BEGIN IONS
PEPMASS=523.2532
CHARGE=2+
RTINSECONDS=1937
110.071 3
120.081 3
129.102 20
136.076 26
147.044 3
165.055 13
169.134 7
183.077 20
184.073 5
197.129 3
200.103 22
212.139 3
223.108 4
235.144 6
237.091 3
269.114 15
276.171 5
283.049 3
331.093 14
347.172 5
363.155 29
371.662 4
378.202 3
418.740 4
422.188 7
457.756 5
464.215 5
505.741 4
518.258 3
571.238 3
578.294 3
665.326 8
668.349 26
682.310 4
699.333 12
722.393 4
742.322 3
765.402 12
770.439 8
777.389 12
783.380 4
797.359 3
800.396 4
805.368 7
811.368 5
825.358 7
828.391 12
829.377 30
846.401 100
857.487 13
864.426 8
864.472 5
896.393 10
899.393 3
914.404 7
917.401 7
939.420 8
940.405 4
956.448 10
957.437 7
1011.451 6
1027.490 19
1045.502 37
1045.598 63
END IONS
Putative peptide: AQFKTSNSY
Assignment confidence: very high, 99%
Lower-ranked matches: none
Bonds covered: 5 of 8 | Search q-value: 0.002 | Precursor neutral mass: 1044.492 Da
Ions assigned: y2 269.114 | y5 571.238 | y6 699.333 | y7 846.401 | b2 200.103 | b3 347.172 | b7 777.389 | b8 864.426 | y6-17 682.310 | y7-18 828.391 | y7-17 829.377 | y8-18 956.448 | y8-17 957.437 | b2-17 183.077 | precursor 1045.502 | internal FK 276.171 | immonium F 120.081 | immonium Y 136.076
Probable second peptide in the scan: GQRPTQPVY (2+, m/z 523.28): y3 378.202 | b6 668.349 | b7 765.402 | b8 864.472

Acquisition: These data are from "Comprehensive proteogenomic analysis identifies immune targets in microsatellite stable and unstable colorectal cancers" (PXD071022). The sample originates from Homo sapiens. The sample: material: primary tumor tissue (colon); clinical group: colorectal adenocarcinoma; extract: HLA class I peptides (W6/32 immunoprecipitation). No enzymatic digestion preceded the measurement of these peptides. Spectra from Orbitrap Ascend.